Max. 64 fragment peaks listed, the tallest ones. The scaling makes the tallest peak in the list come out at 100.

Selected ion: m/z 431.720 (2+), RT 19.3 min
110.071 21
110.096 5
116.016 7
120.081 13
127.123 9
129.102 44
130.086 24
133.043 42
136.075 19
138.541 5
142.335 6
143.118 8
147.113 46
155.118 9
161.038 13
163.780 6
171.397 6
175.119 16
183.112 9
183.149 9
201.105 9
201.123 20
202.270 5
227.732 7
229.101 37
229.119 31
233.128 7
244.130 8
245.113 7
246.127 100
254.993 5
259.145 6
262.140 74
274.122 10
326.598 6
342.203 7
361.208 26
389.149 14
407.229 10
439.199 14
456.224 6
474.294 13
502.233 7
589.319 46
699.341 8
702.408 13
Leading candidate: C[Carbamidomethyl]LDLVDK - very strong
PTMs: carbamidomethylation on C1
Molecular formula: C36H63N9O13S
Explained intensity: 65%
From protein: Neurogenic locus notch homolog protein 3 (NOTCH3, Q9UM47)
Protein positions: 597-603
Protein's organism: Homo sapiens
Order not shown by the fragments: none
Ions assigned:
- 129.102: y1-H2O
- 130.086: y1-NH3
- 133.043: a1
- 147.113: y1
- 201.123: int LD-CO
- 229.119: int LD
- 244.130: y2-H2O
- 245.113: y2-NH3
- 246.127: a2
- 262.140: y2
- 274.122: b2
- 342.203: int LDL
- 361.208: y3
- 389.149: b3
- 474.294: y4
- 502.233: b4
- 589.319: y5
- 702.408: y6

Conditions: Sample from Homo sapiens. Experimental condition: strain: TC-71; material: extracellular vesicles from cell culture medium; health: Ewing sarcoma; medium: IMDM with 10% vesicle-depleted fetal bovine serum; time: 24 h conditioning; extract: RIPA lysate, tryptic digest. For digestion, trypsin was used. Run on Q Exactive.